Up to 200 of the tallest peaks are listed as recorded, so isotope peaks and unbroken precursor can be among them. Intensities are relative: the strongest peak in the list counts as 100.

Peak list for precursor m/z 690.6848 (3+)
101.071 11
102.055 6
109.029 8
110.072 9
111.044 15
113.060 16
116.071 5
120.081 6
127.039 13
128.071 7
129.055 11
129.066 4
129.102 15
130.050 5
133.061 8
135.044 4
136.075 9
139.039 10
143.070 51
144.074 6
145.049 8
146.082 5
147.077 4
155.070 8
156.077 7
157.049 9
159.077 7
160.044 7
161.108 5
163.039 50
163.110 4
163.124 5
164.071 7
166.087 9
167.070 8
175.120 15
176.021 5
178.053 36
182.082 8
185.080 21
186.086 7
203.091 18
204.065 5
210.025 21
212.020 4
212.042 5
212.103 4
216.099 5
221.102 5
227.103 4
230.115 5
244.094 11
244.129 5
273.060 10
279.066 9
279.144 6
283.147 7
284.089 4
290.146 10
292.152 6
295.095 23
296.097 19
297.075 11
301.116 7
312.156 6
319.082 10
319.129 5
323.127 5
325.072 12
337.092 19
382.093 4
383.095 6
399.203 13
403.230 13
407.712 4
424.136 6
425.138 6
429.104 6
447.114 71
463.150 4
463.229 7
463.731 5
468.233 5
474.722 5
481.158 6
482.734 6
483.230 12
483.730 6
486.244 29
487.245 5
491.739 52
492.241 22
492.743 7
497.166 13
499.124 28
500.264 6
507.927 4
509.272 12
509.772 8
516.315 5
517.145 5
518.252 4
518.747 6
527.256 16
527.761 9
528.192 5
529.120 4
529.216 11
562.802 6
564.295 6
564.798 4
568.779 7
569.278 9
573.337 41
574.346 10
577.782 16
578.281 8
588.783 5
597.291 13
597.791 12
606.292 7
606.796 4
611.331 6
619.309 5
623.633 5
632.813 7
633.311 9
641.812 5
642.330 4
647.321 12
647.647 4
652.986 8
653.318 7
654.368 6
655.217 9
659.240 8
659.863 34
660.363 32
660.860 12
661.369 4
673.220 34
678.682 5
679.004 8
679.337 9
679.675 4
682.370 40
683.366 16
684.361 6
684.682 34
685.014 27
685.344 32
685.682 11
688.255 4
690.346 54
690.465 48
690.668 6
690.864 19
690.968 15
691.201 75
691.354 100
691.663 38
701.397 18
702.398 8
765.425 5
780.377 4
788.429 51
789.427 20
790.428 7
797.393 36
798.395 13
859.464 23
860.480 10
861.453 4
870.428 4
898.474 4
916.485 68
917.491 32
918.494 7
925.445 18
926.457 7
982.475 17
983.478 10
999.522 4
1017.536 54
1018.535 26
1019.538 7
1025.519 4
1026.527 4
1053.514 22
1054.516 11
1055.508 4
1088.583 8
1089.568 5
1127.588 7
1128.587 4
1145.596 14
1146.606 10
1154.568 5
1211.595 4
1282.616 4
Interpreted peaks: 101.071 [imm Q], 129.066 [GA internal], 159.077 [TG internal], 175.120 [y1], 186.086 [QG internal], 212.103 [GAT-H2O internal], 216.099 [QS internal], 230.115 [GAT internal], 244.094 [DQ internal], 283.147 [b5-H2O^2+], 290.146 [y2], 292.152 [b5^2+], 301.116 [DQG internal], 312.156 [PVD internal], 403.230 [y3], 463.229 [b8^2+], 463.731 [b8^2+ isotope], 468.233 [b4-H2O], 482.734 [b9-H2O^2+], 483.230 [b9-NH3^2+], 483.730 [b9-NH3^2+ isotope], 486.244 [b4], 487.245 [b4 isotope], 491.739 [b9^2+], 492.241 [b9^2+ isotope], 492.743 [b9^2+ 2nd isotope], 500.264 [y10-H2O^2+], 509.272 [y10^2+], 509.772 [y10^2+ isotope], 516.315 [y4], 518.252 [b10-H2O^2+], 518.747 [b10-NH3^2+], 527.256 [b10^2+], 527.761 [b10^2+ isotope], 564.295 [y12-H2O^2+], 564.798 [y12-H2O^2+ isotope], 568.779 [b11-H2O^2+], 569.278 [b11-H2O^2+ isotope], 573.337 [y5], 574.346 [y5 isotope], 577.782 [b11^2+], 578.281 [b11^2+ isotope], 597.291 [b12-H2O^2+], 597.791 [b12-H2O^2+ isotope], 606.292 [b12^2+], 606.796 [b12^2+ isotope], 632.813 [b13-H2O^2+], 633.311 [b13-H2O^2+ isotope], 641.812 [b13^2+], 654.368 [a6], 682.370 [b6], 684.682 [p-H2O^3+], 685.014 [p-H2O^3+ isotope], 685.344 [p-H2O^3+ 2nd isotope], 685.682 [p-H2O^3+ 3rd isotope], 701.397 [y6], 702.398 [y6 isotope], 788.429 [y7], 789.427 [y7 isotope], 790.428 [y7 2nd isotope], 797.393 [b7], 798.395 [b7 isotope], 859.464 [y8], 898.474 [y9-H2O], 916.485 [y9], 917.491 [y9 isotope], 918.494 [y9 2nd isotope], 925.445 [b8], 982.475 [b9], 983.478 [b9 isotope], 999.522 [y10-H2O], 1017.536 [y10], 1018.535 [y10 isotope], 1019.538 [y10 2nd isotope], 1025.519 [a10], 1026.527 [a10 isotope], 1053.514 [b10], 1054.516 [b10 isotope], 1088.583 [y11], 1127.588 [y12-H2O], 1128.587 [y12-H2O isotope], 1145.596 [y12], 1146.606 [y12 isotope], 1154.568 [b11], 1282.616 [b13]
Candidate peptides: {"RNQSPVDQGATGASQGLLDR": "almost certain"}
Modified residues: none | Formula: C83H140N30O32 | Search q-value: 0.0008 | From protein: Syndecan-1 (SDC1, P18827) | Residues: 230-249 | Precursor neutral mass: 2069.033 Da

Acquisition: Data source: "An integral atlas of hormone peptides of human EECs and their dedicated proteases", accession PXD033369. Origin (species): Homo sapiens. Experimental condition: genotype: CPE knockout. Data were acquired on peptides that had not been treated with a protease. Acquired on Orbitrap Exploris 480.